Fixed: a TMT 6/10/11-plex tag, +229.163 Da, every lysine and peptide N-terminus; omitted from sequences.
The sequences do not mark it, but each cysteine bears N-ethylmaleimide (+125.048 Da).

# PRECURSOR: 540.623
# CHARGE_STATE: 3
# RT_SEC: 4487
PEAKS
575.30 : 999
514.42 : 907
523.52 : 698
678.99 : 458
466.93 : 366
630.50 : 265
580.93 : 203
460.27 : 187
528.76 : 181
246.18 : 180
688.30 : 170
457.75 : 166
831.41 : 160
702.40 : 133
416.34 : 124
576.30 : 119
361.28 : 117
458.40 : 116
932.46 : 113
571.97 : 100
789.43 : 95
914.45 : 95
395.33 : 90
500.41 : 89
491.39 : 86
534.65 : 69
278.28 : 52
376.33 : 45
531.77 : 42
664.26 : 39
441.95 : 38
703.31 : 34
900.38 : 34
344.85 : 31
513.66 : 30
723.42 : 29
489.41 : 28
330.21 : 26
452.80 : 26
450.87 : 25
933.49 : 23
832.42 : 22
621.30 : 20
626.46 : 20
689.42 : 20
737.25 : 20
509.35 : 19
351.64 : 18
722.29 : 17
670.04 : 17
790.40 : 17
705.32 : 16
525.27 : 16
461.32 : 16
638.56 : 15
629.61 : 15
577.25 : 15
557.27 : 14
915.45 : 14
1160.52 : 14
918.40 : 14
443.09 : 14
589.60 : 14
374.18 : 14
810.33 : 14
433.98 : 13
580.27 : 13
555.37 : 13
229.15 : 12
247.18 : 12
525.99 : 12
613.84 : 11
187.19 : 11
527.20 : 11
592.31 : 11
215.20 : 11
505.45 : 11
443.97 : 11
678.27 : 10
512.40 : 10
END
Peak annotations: 246.18 y2 | 361.28 y3 | 460.27 y4 | 575.30 y5 | 688.30 y6 | 344.85 y6²⁺ | 789.43 y7 | 395.33 y7²⁺ | 278.28 b3²⁺ | 702.40 b4 | 831.41 b5 | 416.34 b5²⁺ | 932.46 b6 | 466.93 b6²⁺ | 523.52 b7²⁺ | 580.93 b8²⁺ | 630.50 b9²⁺ | 723.42 b11²⁺ | 900.38 y8-H2O | 450.87 y8-H2O²⁺ | 914.45 b6-H2O | 457.75 b6-H2O²⁺ | 514.42 b7-H2O²⁺ | 571.97 b8-H2O²⁺ | 621.30 b9-H2O²⁺ | 678.99 b10-H2O²⁺ | 534.65 precursor-H2O³⁺ | 461.32 y4 iso1 | 576.30 y5 iso1 | 689.42 y6 iso1 | 703.31 b4 iso1 | 790.40 y7 iso1 | 832.42 b5 iso1 | 915.45 b6-H2O iso1 | 933.49 b6 iso1
Rank 1: DLPFETLDVDAR (99%)
Modified residues: only the fixed ones | Monoisotopic mass: 1618.8405 Da | Share of listed intensity explained: 84% | Bonds covered: 9 of 11 | From protein: Large ribosomal subunit protein mL39 (Mrpl39, Q9JKF7) | Protein positions: 210-221 | Precursor neutral mass: 1618.847 Da | Residues whose order the peaks leave open: D1-P3

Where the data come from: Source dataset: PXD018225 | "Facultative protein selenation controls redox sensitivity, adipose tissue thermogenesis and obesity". Source organism: Mus musculus. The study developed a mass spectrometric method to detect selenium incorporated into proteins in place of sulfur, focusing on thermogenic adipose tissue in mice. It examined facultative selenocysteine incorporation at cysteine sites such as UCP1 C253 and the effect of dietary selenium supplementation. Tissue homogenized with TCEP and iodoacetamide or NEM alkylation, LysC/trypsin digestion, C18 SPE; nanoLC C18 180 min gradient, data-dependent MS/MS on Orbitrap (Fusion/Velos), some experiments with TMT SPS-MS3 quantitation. Proteolytic enzyme: trypsin. The fragmentation method was CID, and the measurements were made on LTQ Orbitrap Velos. Low-resolution MS/MS; allow 0.5 m/z on fragment masses.